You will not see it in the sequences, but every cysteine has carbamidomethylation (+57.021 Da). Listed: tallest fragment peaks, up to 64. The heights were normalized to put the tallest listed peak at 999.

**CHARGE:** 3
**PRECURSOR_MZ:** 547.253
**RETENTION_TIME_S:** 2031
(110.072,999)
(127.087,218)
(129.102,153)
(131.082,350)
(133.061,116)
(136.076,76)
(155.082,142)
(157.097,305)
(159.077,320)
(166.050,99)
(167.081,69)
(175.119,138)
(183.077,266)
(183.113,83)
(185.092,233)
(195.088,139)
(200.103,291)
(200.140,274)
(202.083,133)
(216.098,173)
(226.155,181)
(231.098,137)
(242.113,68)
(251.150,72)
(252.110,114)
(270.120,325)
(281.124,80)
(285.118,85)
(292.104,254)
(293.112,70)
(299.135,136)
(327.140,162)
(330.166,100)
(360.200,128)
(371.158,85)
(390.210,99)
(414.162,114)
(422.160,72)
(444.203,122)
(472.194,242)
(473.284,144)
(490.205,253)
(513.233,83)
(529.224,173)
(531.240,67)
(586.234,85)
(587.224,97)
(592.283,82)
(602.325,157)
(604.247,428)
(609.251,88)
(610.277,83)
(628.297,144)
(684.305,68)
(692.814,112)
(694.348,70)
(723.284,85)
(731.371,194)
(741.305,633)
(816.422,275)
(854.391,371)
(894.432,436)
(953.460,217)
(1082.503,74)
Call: TGPSNTEVIHNYGHGG [0.99]
Elemental formula: C69H102N22O25
Calculated mass: 1638.7386 Da
Species: Homo sapiens
Observed mass: 1638.737 Da
Order not fixed by the main ion series: T1-G2, S4-N5
Fragment annotation: immonium H (110.072), y7+ (741.305), y6+ (604.247), y8+ (854.391), a2+ (131.082), y3+ (270.120), b2+ (159.077), PS-CO internal (157.097), y5+ (490.205), HNYG internal (472.194), PS internal (185.092), GP-CO internal (127.087), y9+ (953.460), PSNTE internal (529.224), NT internal (216.098), y4+ (327.140), PSNTEV internal (628.297), GP internal (155.082), GH internal (195.088), TE internal (231.098), PSN internal (299.135), SN internal (202.083), y2+ (133.061), y3-H2O+ (252.110), y13++ (692.814), TEV internal (330.166), y6-NH3+ (587.224), y7++ (371.158), y11++ (592.283), PSN-H2O internal (281.124), immonium Y (136.076), y10+ (1082.503), IH internal (251.150), PS-H2O internal (167.081), y13-NH3++ (684.305), GPS internal (242.113)

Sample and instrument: Sample organism: Homo sapiens. Tandem mass spectra were obtained by HCD.